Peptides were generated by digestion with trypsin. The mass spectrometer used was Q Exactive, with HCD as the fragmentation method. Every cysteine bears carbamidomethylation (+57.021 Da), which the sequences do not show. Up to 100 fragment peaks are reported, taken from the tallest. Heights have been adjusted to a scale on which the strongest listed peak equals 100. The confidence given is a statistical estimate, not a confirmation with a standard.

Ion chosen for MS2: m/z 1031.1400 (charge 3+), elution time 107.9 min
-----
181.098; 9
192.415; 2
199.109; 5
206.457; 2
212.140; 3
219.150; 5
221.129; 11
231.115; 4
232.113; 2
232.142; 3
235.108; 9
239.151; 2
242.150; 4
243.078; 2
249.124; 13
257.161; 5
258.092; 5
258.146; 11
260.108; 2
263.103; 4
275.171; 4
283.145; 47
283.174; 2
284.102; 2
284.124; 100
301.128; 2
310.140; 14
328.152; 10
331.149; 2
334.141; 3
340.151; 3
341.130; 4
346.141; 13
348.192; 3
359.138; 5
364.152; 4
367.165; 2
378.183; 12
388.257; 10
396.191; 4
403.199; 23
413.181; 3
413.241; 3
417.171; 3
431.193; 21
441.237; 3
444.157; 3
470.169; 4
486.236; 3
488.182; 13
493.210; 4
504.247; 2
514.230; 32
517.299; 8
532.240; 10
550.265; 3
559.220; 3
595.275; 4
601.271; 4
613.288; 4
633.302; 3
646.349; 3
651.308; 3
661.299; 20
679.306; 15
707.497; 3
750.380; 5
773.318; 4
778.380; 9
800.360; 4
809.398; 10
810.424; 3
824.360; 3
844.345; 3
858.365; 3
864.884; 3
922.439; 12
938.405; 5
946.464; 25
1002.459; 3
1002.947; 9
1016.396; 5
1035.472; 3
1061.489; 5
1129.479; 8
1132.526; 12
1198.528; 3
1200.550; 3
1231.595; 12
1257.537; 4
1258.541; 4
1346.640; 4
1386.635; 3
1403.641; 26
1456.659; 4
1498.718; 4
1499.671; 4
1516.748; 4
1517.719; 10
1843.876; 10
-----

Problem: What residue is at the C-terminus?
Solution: K, lysine.

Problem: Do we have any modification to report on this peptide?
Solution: No reportable modification.

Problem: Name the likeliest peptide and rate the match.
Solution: FYPADFTFVCPTELGDVADHYEELQK
How sure: 0.99

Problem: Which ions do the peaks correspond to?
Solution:
257.161,y2-H2O
258.146,y2-NH3
275.171,y2
283.145,a2
284.124,int PAD
310.140,int PTE-H2O
328.152,int PTE
334.141,int ADF
341.130,int CPT-H2O
346.141,int DFT-H2O
348.192,int TFV
359.138,int CPT
364.152,int DFT
378.183,int FTF-H2O
388.257,y3
396.191,int FTF
431.193,int PADF
441.237,int PTEL
488.182,int CPTE
517.299,y4
532.240,int PADFT
559.220,int HYEE
613.288,int PTELGD
646.349,y5
679.306,int PADFTF
809.398,y6
824.360,b7-H2O
922.439,y16++
946.464,y7
1002.459,y17++
1061.489,y8
1132.526,y9
1231.595,y10
1346.640,y11
1386.635,y12-NH3
1403.641,y12
1498.718,y13-H2O
1516.748,y13
1843.876,y16

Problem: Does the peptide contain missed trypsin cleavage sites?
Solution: Missed cleavages: none.

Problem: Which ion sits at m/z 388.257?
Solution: m/z 388.257, ion y3, the last 3 residues (LQK), charge 1+.